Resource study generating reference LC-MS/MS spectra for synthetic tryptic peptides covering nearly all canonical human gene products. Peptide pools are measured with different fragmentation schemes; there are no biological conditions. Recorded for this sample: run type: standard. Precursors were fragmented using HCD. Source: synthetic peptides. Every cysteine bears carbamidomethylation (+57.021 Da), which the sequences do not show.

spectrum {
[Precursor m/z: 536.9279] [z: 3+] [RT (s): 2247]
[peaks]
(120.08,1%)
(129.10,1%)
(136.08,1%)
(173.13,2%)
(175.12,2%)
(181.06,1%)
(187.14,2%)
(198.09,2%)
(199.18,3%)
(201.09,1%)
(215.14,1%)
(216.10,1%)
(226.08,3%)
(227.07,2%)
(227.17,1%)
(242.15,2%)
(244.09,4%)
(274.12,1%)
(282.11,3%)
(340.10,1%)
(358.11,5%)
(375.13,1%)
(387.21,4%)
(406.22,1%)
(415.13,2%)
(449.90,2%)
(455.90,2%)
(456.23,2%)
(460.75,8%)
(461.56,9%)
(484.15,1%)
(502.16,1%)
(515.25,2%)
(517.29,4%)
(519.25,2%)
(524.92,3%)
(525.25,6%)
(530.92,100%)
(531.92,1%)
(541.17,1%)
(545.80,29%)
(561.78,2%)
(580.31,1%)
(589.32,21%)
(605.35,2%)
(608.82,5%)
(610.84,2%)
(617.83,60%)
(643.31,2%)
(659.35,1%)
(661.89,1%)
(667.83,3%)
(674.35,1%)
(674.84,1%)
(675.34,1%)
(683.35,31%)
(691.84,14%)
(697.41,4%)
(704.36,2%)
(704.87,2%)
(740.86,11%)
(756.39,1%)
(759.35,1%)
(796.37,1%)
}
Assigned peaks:
175.12  y1 +R
387.21  y6++
460.75  y7++ +F
517.29  y8++ +L
545.80  y9++ +G
589.32  y10++ +S
617.83  y11++ +G
683.35  y12++ +M
455.90  y12+++
740.86  y13++ +D
244.09  b2 +QD
375.13  b3 +M
756.39  y6-NH3
580.31  y10-H2O++
608.82  y11-H2O++
674.84  y12-NH3++
226.08  b2-H2O
227.07  b2-NH3
358.11  b3-NH3
415.13  b4-NH3
502.16  b5-NH3
216.10  a2
530.92  precursor-H2O+++
120.08  Imm-F
456.23  y12+++ isotope
675.34  y12-NH3++ isotope
Suggested sequence: QDMGSGLFGQRWAR
Match confidence: almost certain, 99%
Competing matches: none
Elemental formula: C69H105N23O20S
Precursor mass error: -0.5 ppm
Intensity explained: 78%
Bonds covered: 9 of 13
Residues whose order the peaks leave open: G9-A13